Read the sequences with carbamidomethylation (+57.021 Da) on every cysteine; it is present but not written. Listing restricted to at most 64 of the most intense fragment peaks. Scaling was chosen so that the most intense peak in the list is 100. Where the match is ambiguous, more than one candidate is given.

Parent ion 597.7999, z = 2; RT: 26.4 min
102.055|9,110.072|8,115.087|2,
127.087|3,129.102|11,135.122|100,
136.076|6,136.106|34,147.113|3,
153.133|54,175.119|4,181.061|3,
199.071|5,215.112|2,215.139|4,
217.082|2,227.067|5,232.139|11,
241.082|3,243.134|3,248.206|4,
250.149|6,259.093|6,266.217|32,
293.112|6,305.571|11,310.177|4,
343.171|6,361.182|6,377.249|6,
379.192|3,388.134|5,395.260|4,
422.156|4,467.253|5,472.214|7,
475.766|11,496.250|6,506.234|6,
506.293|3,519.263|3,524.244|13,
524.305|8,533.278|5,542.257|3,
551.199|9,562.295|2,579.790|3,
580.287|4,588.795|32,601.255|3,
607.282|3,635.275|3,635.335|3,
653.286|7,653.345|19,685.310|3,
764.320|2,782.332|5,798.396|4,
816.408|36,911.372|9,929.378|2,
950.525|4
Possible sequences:
- EDK(+6.02)YEEEIK(+6.02) (near certain, 99%)
Modified residues: a heavy SILAC label on K3 and a heavy SILAC label on K9 | Formula: C39[13C]12H79N11O21 | Mass error: -0.2 ppm | Matched intensity: 80% | Bonds covered: 8 of 8 | Observed mass: 1193.585 Da | Order not shown by the fragments: none
Matched peaks:
- 153.133: y1
- 266.217: y2
- 395.260: y3
- 524.305: y4
- 653.345: y5
- 816.408: y6
- 950.525: y7
- 475.766: y7²⁺
- 533.278: y8²⁺
- 379.192: b3
- 542.257: b4
- 929.378: b7
- 135.122: y1-H2O
- 136.106: y1-NH3
- 248.206: y2-H2O
- 377.249: y3-H2O
- 506.293: y4-H2O
- 635.335: y5-H2O
- 798.396: y6-H2O
- 467.253: y7-NH3²⁺
- 227.067: b2-H2O
- 361.182: b3-H2O
- 524.244: b4-H2O
- 653.286: b5-H2O
- 782.332: b6-H2O
- 911.372: b7-H2O
- 102.055: a1
- 217.082: a2
- 588.795: prec-H2O²⁺
- 215.139: int EI-CO
- 241.082: int EE-H2O
- 243.134: int EI
- 250.149: int DK(+6.02)
- 259.093: int EE
- 293.112: int YE
- 388.134: int EEE
- 422.156: int YEE
- 551.199: int YEEE
- 136.076: imm(Y)

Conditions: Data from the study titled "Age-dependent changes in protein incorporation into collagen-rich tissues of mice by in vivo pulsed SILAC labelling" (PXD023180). The sample under study is from Mus musculus. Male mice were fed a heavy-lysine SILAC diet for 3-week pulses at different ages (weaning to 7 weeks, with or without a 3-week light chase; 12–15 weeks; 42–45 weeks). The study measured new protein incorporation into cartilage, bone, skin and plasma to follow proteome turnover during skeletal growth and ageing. Bone/cartilage: DTT/IAA, 4 M GuHCl, trypsin; plasma and cryomilled skin: urea/SDS extraction, methanol/chloroform precipitation, trypsin; C18 SPE. Nano-LC (50 cm EASY-Spray, 60 min gradient) on Orbitrap Fusion Lumos or Q Exactive HF. Experimental condition: treatment: pulsed SILAC heavy lysine diet. Protease for the digest: trypsin. Fragmentation = HCD.